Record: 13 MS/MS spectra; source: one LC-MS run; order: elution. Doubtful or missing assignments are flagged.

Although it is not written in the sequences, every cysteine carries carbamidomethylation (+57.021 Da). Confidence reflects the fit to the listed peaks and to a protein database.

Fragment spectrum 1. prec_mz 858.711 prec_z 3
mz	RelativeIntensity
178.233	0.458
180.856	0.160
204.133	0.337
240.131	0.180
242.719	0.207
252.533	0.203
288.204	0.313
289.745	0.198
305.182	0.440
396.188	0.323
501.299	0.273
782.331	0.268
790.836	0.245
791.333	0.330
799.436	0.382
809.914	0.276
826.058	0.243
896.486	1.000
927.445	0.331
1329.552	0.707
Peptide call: DGS[Phospho]TRLSLDDDGN[Deamidated]HNPPSNPVTGK
How sure: 0.80
Next best: DGS[Phospho]TRLSLDDDGNHN[Deamidated]PPSNPVTGK, 0.05
Taxon: Mus musculus
Peak labels (top candidate): y2 at 204.13; y3 at 305.18; int NPPS at 396.19; y5 at 501.30; b15-H3PO4++ at 790.84; b15-H3PO4++ isotope at 791.33; y8 at 799.44; precursor-H3PO4+++ at 826.06; y9 at 896.49; b9-H3PO4 at 927.45; b13-H3PO4 at 1329.55

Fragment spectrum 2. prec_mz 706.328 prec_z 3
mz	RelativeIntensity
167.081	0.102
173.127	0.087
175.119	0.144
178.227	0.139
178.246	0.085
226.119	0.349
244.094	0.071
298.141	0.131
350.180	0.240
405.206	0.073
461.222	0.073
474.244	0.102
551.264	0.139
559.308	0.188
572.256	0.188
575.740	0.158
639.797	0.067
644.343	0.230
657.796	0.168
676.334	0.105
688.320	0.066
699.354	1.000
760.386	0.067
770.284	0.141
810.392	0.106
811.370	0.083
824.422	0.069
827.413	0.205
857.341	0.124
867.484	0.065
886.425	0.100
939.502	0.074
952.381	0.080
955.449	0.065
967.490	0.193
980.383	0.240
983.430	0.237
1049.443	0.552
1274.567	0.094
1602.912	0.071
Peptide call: DSLPSDS[Phospho]PPITVQPQANNR selected as M+1
How sure: 0.40
Next best: DSLPSDSPPIT[Phospho]VQPQANNR selected as M+1, 0.10; DS[Phospho]LPSDSPPITVQPQANNR selected as M+1, 0.10
Peak labels (top candidate): y1 at 175.12; b3-H2O at 298.14; y6++ at 350.18; y4 at 474.24; y6 at 699.35; y7-NH3 at 810.39; y7 at 827.41

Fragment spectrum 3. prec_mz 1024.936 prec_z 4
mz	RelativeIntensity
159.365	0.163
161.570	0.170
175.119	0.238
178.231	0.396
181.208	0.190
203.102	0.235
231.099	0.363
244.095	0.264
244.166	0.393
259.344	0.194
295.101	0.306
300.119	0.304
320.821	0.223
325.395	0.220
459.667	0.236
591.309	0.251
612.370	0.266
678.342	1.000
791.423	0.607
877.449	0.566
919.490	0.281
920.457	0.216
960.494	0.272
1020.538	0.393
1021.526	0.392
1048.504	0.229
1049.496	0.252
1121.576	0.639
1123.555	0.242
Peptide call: TESVSEASTRPEGES[Phospho]DPEGADSSCNESVTTQLSSVETR selected as M+1
How sure: 0.10
Next best: TESVSEASTRPEGESDPEGADS[Phospho]SCNESVTTQLSSVETR selected as M+1, 0.10; TESVSEASTRPEGESDPEGADSS[Phospho]CNESVTTQLSSVETR selected as M+1, 0.10; TES[Phospho]VSEASTRPEGESDPEGADSSCNESVTTQLSSVETR selected as M+1, 0.10
Peak labels (top candidate): y1 at 175.12; a2 at 203.10; b2 at 231.10; int NE at 244.10; b3-H2O at 300.12; y5 at 591.31; y6 at 678.34; y7 at 791.42; y8 at 919.49; y9 at 1020.54; b10 at 1048.50; y10 at 1121.58

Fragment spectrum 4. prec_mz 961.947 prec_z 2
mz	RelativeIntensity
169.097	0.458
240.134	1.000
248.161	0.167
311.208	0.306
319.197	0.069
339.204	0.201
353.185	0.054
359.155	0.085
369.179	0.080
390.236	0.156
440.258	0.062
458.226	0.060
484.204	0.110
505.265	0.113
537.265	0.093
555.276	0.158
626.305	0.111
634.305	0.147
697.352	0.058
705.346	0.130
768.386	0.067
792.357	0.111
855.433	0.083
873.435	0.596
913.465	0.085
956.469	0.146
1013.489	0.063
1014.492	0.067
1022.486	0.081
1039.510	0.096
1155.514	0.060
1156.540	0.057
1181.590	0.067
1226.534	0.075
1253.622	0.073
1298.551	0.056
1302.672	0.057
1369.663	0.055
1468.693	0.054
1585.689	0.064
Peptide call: PAAVTDAAATT[Phospho]PAAEDAATK
How sure: 0.95
Next best: none
Theoretical neutral mass: 1921.8670 Da
Bond coverage: 15 of 19
Taxon: Mus musculus
Peak labels: b2 at 169.10; b3 at 240.13; y2 at 248.16; a4 at 311.21; y3 at 319.20; b4 at 339.20; int TDAA at 359.16; int PAAE at 369.18; y4 at 390.24; b5 at 440.26; int PAAED at 484.20; y5 at 505.27; b6-H2O at 537.27; b6 at 555.28; b7 at 626.31; y6 at 634.31; b8 at 697.35; y7 at 705.35; b9 at 768.39; y9-H2O at 855.43; y9 at 873.44; y10-H3PO4 at 956.47; y11 at 1155.51; y12 at 1226.53

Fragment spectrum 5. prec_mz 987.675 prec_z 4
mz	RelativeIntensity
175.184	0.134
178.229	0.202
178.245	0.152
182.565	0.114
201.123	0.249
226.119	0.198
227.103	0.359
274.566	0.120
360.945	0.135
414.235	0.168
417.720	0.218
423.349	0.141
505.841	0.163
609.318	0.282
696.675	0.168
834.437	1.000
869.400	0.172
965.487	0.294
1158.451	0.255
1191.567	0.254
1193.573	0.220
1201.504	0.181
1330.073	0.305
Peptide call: DLKGPSSQEDESGGLEDS[Phospho]PDRGACSTPEMPQFESVK selected as M+1
How sure: 0.20
Next best: DLKGPSSQEDESGGLEDSPDRGACST[Phospho]PEMPQFESVK selected as M+1, 0.15; DLKGPSSQEDESGGLEDSPDRGACS[Phospho]TPEMPQFESVK selected as M+1, 0.05; DLKGPSS[Phospho]QEDESGGLEDSPDRGACSTPEMPQFESVK selected as M+1, 0.05
Peak labels (top candidate): a2 at 201.12; int PQ at 226.12; int PE at 227.10; b4 at 414.24; y7++ at 417.72; y5 at 609.32; y7 at 834.44; y8 at 965.49; y10 at 1191.57

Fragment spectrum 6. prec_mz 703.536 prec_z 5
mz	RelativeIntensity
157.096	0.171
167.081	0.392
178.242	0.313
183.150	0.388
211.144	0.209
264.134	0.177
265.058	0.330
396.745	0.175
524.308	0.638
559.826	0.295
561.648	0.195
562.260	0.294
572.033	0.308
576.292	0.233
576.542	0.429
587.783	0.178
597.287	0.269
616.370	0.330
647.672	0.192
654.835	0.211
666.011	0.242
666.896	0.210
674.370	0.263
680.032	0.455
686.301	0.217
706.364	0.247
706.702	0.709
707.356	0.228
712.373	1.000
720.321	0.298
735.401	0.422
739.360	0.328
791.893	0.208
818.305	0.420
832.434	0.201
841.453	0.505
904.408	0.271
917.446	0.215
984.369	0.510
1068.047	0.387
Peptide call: T[Phospho]PSPPEEPS[Phospho]PLPSPTASPN[Deamidated]HTLAPASPAPVRPR
How sure: 0.30
Next best: TPS[Phospho]PPEEPSPLPSPTAS[Phospho]PNHTLAPASPAPVRPR selected as M+1, 0.15; T[Phospho]PSPPEEPSPLPSPTAS[Phospho]PNHTLAPASPAPVRPR selected as M+1, 0.10; TPS[Phospho]PPEEPSPLPS[Phospho]PTASPNHTLAPASPAPVRPR selected as M+1, 0.10
Peak labels (top candidate): y7++ at 396.75; y10++ at 524.31; y11++ at 559.83; y12++ at 616.37; y19+++ at 647.67; y13++ at 666.90; y20+++ at 680.03; b7-H3PO4 at 720.32; b7 at 818.31; y16++ at 841.45; b9-H3PO4 at 984.37

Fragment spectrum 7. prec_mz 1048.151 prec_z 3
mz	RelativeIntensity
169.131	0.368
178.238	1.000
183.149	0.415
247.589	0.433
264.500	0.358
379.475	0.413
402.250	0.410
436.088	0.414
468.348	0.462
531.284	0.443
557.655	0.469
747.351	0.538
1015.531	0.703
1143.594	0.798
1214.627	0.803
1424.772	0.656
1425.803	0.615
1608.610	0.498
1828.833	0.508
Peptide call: SVVNS[Phospho]PHHSTQSDTCPLAQEEILEINR selected as M+1
How sure: 0.30
Next best: S[Phospho]VVNSPHHSTQSDTCPLAQEEILEINR selected as M+1, 0.15
Peak labels (top candidate): y3 at 402.25; y4 at 531.28; y8 at 1015.53; y9 at 1143.59; y10 at 1214.63; y12 at 1424.77

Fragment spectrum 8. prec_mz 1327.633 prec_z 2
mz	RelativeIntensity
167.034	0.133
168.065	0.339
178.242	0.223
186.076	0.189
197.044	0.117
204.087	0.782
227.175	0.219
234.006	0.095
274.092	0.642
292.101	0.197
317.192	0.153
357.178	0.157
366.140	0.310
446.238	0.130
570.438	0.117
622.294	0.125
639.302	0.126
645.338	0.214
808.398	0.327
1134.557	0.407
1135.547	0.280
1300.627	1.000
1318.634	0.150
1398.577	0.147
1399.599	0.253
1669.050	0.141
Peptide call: ILLENLGEASSQPS[Phospho]PTQYAQEAAR selected as M+1
How sure: 0.85
Next best: none
Theoretical neutral mass: 2652.2432 Da
Bond coverage: 7 of 23
Taxon: Mus musculus
Peak labels: b2 at 227.18; y3 at 317.19; int LEN at 357.18; y4 at 446.24; y6 at 645.34; y7 at 808.40; y10 at 1134.56; y12-H3PO4 at 1300.63; precursor-NH3++ at 1318.63; y12 at 1398.58

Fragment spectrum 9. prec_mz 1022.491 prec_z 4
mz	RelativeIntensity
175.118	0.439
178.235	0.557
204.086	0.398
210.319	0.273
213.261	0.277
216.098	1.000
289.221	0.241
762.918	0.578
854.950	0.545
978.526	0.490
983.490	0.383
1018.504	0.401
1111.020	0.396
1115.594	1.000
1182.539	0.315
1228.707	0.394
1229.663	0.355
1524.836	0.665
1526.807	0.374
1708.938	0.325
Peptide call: TNTSSVTTTITQATATANTANTENS[Phospho]PQALHNSQFLLTR selected as M+1
How sure: 0.25
Next best: TNTSSVTTTITQATATANTANT[Phospho]ENSPQALHNSQFLLTR selected as M+1, 0.10
Peak labels (top candidate): y1 at 175.12; b2 at 216.10; y13++ at 762.92; y8 at 978.53; y19++ at 1111.02; y9 at 1115.59; y13 at 1524.84

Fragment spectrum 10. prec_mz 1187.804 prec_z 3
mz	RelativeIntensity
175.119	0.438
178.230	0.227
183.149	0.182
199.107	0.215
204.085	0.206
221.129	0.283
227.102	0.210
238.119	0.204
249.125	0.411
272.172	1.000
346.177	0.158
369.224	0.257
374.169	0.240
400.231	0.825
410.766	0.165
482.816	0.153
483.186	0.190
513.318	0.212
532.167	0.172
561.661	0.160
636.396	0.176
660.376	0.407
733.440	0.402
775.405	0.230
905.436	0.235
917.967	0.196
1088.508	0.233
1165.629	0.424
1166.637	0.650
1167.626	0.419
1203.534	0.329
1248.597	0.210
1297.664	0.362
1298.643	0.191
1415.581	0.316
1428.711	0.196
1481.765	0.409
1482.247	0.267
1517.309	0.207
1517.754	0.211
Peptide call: TFT[Phospho]PLPEFEQDEDDGEVTEDS[Phospho]DEDFIQPR selected as M+1
How sure: 0.60
Next best: TFTPLPEFEQDEDDGEVT[Phospho]EDS[Phospho]DEDFIQPR selected as M+1, 0.30
Taxon: Mus musculus
Peak labels (top candidate): y1 at 175.12; a2 at 221.13; b2 at 249.13; y2 at 272.17; int PEF at 374.17; y3 at 400.23; y4 at 513.32; y5 at 660.38; y6 at 775.41; y9-H3PO4 at 1088.51; y10-H3PO4 at 1203.53

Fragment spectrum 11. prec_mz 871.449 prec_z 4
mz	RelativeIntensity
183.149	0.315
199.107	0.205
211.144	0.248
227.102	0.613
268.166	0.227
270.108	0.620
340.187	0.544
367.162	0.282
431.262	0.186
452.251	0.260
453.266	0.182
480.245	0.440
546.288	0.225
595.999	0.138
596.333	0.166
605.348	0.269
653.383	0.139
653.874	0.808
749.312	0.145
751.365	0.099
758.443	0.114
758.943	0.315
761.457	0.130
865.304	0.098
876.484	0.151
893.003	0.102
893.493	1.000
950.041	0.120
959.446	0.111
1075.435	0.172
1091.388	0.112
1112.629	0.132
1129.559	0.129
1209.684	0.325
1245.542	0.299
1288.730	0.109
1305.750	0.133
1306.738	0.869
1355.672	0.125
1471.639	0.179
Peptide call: GIPLPT[Phospho]GDTSPEPELLPGDPLPPPKEVIN[Deamidated]GNIK
How sure: 0.75
Next best: none
Peak labels: int IP-CO at 183.15; int PE-CO at 199.11; int IP at 211.14; int PE at 227.10; b3 at 268.17; int PGD at 270.11; int PEL at 340.19; int PGDP at 367.16; y4 at 431.26; int PPKE at 452.25; int PGDPL at 480.25; y5 at 546.29; y17+++ at 596.00; y17+++ isotope at 596.33; y11++ at 605.35; y12++ at 653.87; y7 at 758.44; y14++ at 758.94; y17++ at 893.49; y18++ at 950.04; y10 at 1112.63; y11 at 1209.68; b12 at 1245.54; y12-H2O at 1288.73; y12 at 1306.74; b14 at 1471.64

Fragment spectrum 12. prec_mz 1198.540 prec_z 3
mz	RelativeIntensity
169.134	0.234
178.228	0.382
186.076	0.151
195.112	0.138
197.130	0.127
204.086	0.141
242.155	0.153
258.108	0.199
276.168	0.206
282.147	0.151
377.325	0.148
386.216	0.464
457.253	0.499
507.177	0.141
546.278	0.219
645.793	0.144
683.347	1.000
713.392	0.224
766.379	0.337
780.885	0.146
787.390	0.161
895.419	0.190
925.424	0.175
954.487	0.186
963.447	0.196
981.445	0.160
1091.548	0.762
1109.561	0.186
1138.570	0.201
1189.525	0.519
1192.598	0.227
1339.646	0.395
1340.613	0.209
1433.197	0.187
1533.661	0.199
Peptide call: LTYSQETCENLQEM[Oxidation]LGELFTPVET[Phospho]PEAPNR selected as M+1
How sure: 0.85
Next best: none
Theoretical neutral mass: 3591.5786 Da
Bond coverage: 5 of 29
Taxon: Mus musculus
Peak labels: b2-H2O at 197.13; int QE at 258.11; y3 at 386.22; y4 at 457.25; y10-H3PO4++ at 546.28; y11++ at 645.79; y6 at 683.35; y7-H3PO4 at 766.38; y8-H3PO4 at 895.42; y10-H3PO4 at 1091.55; y10 at 1189.53; y11-H3PO4 at 1192.60

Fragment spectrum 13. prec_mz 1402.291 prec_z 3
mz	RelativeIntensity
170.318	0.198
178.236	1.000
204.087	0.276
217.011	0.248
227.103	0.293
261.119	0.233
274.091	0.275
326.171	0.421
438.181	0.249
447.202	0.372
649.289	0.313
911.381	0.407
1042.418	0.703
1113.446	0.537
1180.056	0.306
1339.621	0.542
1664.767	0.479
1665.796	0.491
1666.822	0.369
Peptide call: LADFGSASMASPANSFVGTPY[Phospho]WMAPEVILAMDEGQYDGK selected as M+1
How sure: 0.25
Next best: LADFGSASMAS[Phospho]PANSFVGTPYWMAPEVILAMDEGQYDGK selected as M+1, 0.15; LADFGSASMASPANSFVGT[Phospho]PYWMAPEVILAMDEGQYDGK selected as M+1, 0.10
Peak labels (top candidate): int PEV at 326.17; y6-H2O at 649.29; y8 at 911.38; y9 at 1042.42; y10 at 1113.45; y12 at 1339.62; y15 at 1664.77

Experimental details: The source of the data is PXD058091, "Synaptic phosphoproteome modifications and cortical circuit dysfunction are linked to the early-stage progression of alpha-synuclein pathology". This one is from Mus musculus. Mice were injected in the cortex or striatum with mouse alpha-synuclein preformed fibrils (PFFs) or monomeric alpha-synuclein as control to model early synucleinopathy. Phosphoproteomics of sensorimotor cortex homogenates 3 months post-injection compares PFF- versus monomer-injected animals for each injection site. Recorded for this sample: strain: C57; material: sensorimotor cortex homogenate; treatment: alpha-synuclein preformed fibrils; time: 3 months post-injection; extract: phosphopeptide enrichment (PolyMAC). Protease for the digest: trypsin. Mass spectrometer: Orbitrap Fusion Lumos. Fragmentation method: HCD.